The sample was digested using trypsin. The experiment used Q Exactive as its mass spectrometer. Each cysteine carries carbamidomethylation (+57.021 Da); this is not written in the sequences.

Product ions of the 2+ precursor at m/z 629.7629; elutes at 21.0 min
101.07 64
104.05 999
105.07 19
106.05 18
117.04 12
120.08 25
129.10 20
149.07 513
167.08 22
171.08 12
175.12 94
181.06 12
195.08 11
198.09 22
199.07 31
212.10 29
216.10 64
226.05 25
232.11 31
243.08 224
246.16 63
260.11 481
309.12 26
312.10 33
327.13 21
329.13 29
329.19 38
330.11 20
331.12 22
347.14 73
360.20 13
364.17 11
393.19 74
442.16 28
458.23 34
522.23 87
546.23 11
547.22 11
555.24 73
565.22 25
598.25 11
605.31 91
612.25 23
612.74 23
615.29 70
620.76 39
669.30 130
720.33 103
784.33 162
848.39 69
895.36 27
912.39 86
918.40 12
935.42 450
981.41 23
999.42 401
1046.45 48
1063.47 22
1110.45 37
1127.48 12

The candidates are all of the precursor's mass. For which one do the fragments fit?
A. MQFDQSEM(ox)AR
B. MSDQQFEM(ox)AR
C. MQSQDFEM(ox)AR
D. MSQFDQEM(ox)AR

Option C.

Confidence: confident
Peak assignments:
  104.05 immonium M
  260.11 b2
  935.42 y8-CH4SO
  999.42 y8
  243.08 b2-NH3
  784.33 y6
  669.30 y5
  720.33 y6-CH4SO
  175.12 y1
  605.31 y5-CH4SO
  522.23 y4
  912.39 y7
  393.19 y3
  347.14 b3
  555.24 y9-H2O^2
  848.39 y7-CH4SO
  216.10 internal-QS
  101.07 immonium Q
  246.16 y2
  620.76 precursor-H2O^2
  329.19 y3-CH4SO
  1110.45 y9-NH3
  458.23 y4-CH4SO
  232.11 a2
  329.13 b3-H2O
  895.36 y7-NH3
  120.08 immonium F
  981.41 y8-H2O
  1063.47 y9-CH4SO
  331.12 internal-SQD
  198.09 internal-QS-H2O
  330.11 b3-NH3
  1127.48 y9